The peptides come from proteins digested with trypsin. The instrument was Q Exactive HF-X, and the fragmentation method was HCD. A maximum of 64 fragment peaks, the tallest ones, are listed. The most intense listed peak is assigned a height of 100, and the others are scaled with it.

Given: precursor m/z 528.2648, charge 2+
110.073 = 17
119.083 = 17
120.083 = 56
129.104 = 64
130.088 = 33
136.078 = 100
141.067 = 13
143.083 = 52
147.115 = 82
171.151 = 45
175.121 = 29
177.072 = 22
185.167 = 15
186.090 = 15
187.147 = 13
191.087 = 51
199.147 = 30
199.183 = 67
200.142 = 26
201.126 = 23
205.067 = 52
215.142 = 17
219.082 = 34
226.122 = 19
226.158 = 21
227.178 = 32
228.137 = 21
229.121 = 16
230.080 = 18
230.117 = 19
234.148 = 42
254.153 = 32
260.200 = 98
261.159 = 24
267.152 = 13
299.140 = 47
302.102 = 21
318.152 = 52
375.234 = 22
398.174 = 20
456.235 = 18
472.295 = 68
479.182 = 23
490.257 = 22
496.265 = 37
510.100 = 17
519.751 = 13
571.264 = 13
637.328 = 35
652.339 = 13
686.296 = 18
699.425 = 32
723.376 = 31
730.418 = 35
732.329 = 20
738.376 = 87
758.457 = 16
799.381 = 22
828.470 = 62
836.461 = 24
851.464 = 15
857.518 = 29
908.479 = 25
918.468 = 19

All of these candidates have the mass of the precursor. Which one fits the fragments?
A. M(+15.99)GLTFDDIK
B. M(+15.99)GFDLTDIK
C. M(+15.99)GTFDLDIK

Candidate A.

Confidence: 99%
Fragment annotation:
- 260.200: y(2)
- 738.376: y(6)
- 147.115: y(1)
- 129.104: y(1)-H2O
- 120.083: Imm-F
- 205.067: b(2)
- 318.152: b(3)
- 496.265: precursor-CH4SO++
- 637.328: y(5)
- 130.088: y(1)-NH3
- 254.153: b(3)-CH4SO
- 908.479: y(8)
- 479.182: int TFDD
- 177.072: a(2)
- 490.257: y(4)
- 732.329: b(7)-CH4SO
- 851.464: y(7)
- 141.067: b(2)-CH4SO
- 519.751: precursor-NH3++